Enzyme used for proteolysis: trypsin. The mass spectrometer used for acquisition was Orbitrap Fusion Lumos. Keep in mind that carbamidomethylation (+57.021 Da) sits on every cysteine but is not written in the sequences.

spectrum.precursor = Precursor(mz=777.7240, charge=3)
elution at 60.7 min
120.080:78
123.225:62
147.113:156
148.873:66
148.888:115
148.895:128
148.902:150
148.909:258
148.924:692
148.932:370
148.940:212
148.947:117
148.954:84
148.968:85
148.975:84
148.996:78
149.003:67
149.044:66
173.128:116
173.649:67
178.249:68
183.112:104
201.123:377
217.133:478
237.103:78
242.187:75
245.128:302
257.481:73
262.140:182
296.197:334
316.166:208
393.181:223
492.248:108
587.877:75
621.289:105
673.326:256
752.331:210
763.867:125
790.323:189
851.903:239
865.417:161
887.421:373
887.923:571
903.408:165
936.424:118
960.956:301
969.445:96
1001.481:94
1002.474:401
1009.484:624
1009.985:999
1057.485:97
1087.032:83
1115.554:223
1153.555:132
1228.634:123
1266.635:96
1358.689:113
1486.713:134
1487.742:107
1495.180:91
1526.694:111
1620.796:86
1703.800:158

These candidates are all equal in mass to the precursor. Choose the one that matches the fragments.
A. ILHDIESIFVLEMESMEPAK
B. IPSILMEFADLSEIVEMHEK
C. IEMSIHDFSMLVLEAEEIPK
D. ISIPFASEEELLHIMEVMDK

The answer is D, ISIPFASEEELLHIMEVMDK.

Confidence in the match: 0.99
Peak identities: 120.080 -> imm(F), 147.113 -> y1+, 173.128 -> a2+, 183.112 -> b2-H2O+, 201.123 -> b2+, 262.140 -> y2+, 296.197 -> b3-H2O+, 316.166 -> internal PFA, 393.181 -> y3+, 492.248 -> y4+, 621.289 -> y5+, 673.326 -> y17+++, 752.331 -> y6+, 851.903 -> y14++, 865.417 -> y7+, 887.421 -> y15++, 887.923 -> y15++ M+1, 960.956 -> y16++, 1002.474 -> y8+, 1009.484 -> y17++, 1009.985 -> y17++ M+1, 1115.554 -> y9+, 1228.634 -> y10+, 1486.713 -> y12+